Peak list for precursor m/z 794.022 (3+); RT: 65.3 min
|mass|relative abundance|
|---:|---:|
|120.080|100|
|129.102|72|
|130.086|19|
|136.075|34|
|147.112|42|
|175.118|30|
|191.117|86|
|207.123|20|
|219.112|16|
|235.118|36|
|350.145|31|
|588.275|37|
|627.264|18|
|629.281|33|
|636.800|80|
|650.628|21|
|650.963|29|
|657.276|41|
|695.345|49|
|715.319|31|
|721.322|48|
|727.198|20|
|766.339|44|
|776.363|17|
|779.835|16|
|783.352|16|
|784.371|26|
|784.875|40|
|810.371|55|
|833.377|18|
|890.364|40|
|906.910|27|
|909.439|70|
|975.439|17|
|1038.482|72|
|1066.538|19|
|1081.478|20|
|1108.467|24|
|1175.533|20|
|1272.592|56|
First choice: AFPDHFTYEPHEVDATQGYR (99%)
Matched intensity: 66%
Bonds covered: 11 of 19
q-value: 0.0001
Source protein: Glycogen [starch] synthase, muscle (Gys1, Q9Z1E4)
Observed mass: 2379.044 Da
Matched peaks: 120.08 -> imm(F), 136.08 -> imm(Y), 175.12 -> y1, 191.12 -> a2, 207.12 -> internal PH-CO, 219.11 -> b2, 235.12 -> internal PH, 350.15 -> internal PDH, 588.28 -> y10++, 636.80 -> y11++, 695.35 -> y6, 715.32 -> b6, 721.32 -> y18+++, 810.37 -> y7, 833.38 -> y14++, 906.91 -> y15++, 909.44 -> y8, 975.44 -> y16++, 1038.48 -> y9, 1081.48 -> y18++, 1108.47 -> b9, 1175.53 -> y10, 1272.59 -> y11

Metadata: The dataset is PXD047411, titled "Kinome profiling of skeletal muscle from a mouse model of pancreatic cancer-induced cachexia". The sample originates from Mus musculus. Experimental condition: strain: C57BL/6J; material: quadriceps muscle; extract: multiplexed kinase inhibitor bead enrichment. Peptides were produced with trypsin as the protease. Instrument used: Q Exactive HF. Fragmentation used: HCD.